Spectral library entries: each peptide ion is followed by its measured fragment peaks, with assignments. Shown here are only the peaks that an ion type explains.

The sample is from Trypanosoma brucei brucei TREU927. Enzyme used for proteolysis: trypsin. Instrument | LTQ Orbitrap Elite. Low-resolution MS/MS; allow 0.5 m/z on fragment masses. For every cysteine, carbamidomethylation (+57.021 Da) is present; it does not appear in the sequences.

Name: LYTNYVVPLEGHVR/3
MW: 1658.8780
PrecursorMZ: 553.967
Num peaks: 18
249.2 18 a2
277.2 9 b2
404.4 41 y7 2+
454.2 20 y8 2+
462.1 11 y12 3+
468.4 4 y4
492.3 8 b4
503.5 25 y9 2+
584.9 7 y10 2+
597.5 8 y5
642.1 8 y11 2+
655.5 3 b5
692.6 100 y12 2+
774.2 18 y13 2+
807.6 14 y7
808.5 4 y7 isotope
835.5 8 b7-H2O
836.5 4 b7-H2O isotope
Probability: 99%